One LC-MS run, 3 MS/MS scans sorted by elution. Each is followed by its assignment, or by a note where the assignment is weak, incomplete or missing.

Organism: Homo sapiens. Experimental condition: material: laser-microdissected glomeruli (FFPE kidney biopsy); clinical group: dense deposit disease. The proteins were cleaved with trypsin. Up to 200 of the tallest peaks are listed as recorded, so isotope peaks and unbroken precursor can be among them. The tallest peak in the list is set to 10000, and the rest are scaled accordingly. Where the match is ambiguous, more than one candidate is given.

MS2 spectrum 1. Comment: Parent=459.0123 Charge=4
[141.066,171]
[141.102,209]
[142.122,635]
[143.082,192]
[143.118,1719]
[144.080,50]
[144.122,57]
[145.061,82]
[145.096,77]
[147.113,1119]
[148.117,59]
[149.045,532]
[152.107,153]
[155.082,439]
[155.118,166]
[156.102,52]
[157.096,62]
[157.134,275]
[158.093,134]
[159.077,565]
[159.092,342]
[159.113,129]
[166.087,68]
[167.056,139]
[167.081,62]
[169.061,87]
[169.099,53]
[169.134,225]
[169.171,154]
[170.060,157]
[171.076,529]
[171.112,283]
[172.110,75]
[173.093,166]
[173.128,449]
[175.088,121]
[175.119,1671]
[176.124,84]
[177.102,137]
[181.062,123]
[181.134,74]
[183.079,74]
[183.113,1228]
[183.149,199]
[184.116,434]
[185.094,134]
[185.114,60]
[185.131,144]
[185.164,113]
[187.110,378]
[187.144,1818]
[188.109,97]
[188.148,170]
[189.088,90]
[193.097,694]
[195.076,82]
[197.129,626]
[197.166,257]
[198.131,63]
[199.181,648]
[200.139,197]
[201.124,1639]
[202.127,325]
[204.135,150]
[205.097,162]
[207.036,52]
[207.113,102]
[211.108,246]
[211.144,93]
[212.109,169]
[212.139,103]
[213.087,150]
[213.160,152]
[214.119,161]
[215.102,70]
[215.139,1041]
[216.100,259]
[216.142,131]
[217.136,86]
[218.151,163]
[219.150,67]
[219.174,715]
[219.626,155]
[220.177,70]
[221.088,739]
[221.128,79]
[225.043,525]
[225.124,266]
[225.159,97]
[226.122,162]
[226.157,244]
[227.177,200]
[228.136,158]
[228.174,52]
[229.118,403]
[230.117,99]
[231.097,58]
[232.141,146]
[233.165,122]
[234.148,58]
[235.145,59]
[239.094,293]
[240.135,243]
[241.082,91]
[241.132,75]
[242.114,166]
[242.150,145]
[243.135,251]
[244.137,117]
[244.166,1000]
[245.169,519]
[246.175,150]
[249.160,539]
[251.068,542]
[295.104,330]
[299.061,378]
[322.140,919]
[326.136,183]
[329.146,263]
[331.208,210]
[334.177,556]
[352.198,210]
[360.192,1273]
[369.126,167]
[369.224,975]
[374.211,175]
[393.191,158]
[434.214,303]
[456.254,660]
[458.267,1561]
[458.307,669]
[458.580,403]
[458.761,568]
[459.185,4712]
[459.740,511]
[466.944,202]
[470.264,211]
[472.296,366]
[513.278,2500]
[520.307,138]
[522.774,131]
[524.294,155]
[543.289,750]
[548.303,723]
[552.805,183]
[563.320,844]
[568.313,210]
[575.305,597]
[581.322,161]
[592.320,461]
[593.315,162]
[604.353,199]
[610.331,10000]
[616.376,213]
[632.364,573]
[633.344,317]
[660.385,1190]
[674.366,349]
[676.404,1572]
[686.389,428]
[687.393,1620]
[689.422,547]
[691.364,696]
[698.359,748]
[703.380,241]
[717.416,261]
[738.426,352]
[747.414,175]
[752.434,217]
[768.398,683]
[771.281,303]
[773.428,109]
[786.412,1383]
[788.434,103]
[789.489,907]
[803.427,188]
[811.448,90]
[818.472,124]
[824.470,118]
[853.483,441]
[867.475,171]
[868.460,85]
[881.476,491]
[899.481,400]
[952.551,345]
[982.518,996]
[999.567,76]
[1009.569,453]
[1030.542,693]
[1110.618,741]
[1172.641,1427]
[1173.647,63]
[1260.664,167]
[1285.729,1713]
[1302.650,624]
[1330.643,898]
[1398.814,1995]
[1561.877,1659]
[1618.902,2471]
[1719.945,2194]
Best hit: ITGYIIKYEK(+14.02)PGSPPR
Estimated confidence: 50%
Alternatives: ITGYIIK(+14.02)YEKPGSPPR, 20%; ITGYIIKYE(+14.02)KPGSPPR, 20%
Observed mass: 1832.020 Da
Marked peaks for the leading candidate: y6 610.331, y5 513.278, y14 1618.902, y15 1719.945, y12 1398.814, a2 187.144, y11 1285.729, y1 175.119, b14 1561.877, y10 1172.641, b2 215.139, a3 244.166, y3 369.224, int TGY 322.140, b7 789.489, int KYEK(+14.02) 563.320, b5 548.303, y4 456.254, int II-CO 199.181, b2-H2O 197.129, int TG 159.077, int GYI 334.177, y8 881.476, y6-H2O 592.320, int PG 155.082, b8 952.551, y7 752.434, y3-NH3 352.198, y12+++ 466.944, int II 227.177, int TG-H2O 141.066, a2 isotope 188.148, int PGS 242.114, y4-H2O++ 219.626, y1-NH3 158.093, int SP 185.094, y9++ 522.774, b2 isotope 216.142, y1 isotope 176.124, int GS 145.061, y10 isotope 1173.647, b2-H2O isotope 198.131, int SP-H2O 167.081, int SP-CO 157.096, y3++ 185.114

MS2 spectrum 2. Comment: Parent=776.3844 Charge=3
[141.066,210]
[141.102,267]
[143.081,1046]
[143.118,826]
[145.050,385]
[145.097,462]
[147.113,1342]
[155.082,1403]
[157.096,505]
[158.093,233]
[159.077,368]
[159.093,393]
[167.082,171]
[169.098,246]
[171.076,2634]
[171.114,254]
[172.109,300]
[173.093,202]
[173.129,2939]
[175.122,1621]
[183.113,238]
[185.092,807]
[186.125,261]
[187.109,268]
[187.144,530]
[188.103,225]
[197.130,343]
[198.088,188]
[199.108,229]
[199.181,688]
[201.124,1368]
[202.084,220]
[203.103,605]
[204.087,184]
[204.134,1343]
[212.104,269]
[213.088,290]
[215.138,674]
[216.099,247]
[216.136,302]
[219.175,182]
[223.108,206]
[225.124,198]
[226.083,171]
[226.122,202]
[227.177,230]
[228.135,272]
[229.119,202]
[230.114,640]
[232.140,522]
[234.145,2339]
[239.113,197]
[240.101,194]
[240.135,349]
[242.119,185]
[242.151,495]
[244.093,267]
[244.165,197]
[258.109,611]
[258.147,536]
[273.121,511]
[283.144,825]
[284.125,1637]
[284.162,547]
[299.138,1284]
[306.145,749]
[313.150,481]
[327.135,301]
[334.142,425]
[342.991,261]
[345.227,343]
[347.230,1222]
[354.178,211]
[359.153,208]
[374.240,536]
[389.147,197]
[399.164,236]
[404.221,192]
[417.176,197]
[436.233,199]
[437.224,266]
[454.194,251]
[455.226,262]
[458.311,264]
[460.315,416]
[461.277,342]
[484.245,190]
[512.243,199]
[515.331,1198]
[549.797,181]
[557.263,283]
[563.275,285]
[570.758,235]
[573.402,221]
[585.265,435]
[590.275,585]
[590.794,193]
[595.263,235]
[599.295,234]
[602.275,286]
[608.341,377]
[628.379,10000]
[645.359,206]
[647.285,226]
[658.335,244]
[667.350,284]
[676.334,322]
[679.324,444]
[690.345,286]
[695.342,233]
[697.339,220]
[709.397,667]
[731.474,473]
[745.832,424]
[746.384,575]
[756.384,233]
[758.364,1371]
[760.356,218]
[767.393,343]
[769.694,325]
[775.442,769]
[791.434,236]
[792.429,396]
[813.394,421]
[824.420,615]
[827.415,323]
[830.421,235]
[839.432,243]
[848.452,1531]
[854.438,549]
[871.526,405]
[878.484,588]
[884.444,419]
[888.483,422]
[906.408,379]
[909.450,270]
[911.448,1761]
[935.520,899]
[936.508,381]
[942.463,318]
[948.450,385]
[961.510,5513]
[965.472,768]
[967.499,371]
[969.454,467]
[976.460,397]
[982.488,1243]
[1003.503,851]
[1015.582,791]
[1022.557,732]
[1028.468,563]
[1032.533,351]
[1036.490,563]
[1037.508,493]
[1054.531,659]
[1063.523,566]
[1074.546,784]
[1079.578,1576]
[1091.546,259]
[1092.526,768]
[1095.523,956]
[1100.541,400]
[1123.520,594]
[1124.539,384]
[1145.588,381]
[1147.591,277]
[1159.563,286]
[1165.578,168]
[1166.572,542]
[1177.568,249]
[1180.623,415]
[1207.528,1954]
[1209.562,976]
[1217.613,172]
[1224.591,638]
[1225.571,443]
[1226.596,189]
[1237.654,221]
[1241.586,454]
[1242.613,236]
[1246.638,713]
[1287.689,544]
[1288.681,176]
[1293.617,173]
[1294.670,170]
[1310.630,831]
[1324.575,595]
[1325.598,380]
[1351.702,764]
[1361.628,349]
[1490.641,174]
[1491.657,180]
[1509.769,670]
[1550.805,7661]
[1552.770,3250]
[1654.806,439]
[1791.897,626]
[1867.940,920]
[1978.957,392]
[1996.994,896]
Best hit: unassigned
Observed mass: 2326.131 Da

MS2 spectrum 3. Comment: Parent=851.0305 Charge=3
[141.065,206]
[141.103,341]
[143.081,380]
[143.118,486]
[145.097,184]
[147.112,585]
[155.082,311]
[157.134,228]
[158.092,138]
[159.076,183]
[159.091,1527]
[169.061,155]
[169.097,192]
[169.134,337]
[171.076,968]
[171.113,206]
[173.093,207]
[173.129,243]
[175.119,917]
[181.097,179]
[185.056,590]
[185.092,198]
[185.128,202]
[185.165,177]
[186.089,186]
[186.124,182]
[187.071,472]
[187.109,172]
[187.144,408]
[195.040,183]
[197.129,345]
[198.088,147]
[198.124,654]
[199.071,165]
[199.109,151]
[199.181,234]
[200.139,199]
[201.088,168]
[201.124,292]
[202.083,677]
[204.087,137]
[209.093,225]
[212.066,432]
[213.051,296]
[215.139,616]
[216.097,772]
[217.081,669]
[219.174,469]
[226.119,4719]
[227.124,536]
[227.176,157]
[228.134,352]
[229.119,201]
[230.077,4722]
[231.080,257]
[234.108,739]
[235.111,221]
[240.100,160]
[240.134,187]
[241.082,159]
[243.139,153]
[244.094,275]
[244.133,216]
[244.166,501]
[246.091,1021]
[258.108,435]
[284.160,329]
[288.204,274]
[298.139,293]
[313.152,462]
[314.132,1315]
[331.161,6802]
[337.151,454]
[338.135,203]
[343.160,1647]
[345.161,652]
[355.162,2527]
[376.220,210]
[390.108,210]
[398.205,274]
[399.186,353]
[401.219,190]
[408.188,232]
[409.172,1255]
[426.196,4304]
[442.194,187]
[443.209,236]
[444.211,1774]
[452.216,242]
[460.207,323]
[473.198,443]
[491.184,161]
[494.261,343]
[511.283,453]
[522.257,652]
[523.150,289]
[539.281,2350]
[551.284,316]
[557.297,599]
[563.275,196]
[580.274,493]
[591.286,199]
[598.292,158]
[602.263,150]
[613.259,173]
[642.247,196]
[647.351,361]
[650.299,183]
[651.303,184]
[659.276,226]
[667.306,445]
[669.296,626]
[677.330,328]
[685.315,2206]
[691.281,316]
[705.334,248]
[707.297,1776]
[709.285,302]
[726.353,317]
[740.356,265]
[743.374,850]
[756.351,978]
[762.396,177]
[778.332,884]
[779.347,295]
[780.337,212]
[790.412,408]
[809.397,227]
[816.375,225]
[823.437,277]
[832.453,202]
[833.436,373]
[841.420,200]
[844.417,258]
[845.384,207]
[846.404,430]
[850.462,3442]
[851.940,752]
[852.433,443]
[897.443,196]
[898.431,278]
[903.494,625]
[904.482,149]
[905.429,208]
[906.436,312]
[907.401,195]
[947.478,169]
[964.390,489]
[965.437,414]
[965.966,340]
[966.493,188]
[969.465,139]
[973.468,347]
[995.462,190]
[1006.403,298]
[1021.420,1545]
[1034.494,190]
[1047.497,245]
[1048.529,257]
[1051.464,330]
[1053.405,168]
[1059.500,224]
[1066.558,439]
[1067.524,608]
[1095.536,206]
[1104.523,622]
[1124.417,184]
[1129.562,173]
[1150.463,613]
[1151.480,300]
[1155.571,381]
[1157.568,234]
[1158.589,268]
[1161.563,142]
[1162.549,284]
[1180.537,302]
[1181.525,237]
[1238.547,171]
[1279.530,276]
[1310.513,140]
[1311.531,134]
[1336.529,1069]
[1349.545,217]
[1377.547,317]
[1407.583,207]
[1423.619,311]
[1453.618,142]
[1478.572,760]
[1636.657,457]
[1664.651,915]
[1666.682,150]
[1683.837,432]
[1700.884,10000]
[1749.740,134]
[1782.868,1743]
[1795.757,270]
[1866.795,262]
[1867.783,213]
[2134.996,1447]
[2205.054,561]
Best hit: DNLTLWTADNAGEEGGEAPQEPQS with a sodium ion in place of a proton (+21.982 Da) (unlocalised)
Estimated confidence: 90%
Alternatives: none in contention
Observed mass: 2550.070 Da
Marked peaks: y3 331.161, b2 230.077, int PQ 226.119, b4-H2O 426.196, int PQE 355.162, b5-H2O 539.281, y6 685.315, b4 444.211, b3 343.160, y10 1021.420, W immonium 159.091, y3-NH3 314.132, y13 1336.529, y7 756.351, b6 743.374, y2-H2O 216.097, y2 234.108, a2 202.083, y2-NH3 217.081, int PQ-CO 198.124, int LT 215.139, y11 1150.463, b5 557.297, int PQ isotope 227.124, int PQEPQ 580.274, y9 964.390, int AD 187.071, y3-H2O 313.152, int PQE-H2O 337.151, y6-H2O 667.306, int QE 258.108, b2-H2O 212.066, int LT-CO 187.144, int NL 228.134, int LT-H2O 197.129, int AP-CO 141.103, y4 460.207, b6-NH3 726.353, int TA-H2O 155.082, b2-NH3 213.051, b8-NH3 898.431, int EGG 244.094, b17 1795.757, b18 1866.795, b7 844.417, b2 isotope 231.080, int PQEP 452.216, y2 isotope 235.111, b18 isotope 1867.783, int TA 173.093, y14 1407.583, int NL-CO 200.139, b8-H2O 897.443, int AP 169.097, int TLW 401.219, y4-H2O 442.194, int NA 186.089, int TA-CO 145.097, int AD-CO 159.076, int QE-H2O 240.100, int NA-CO 158.092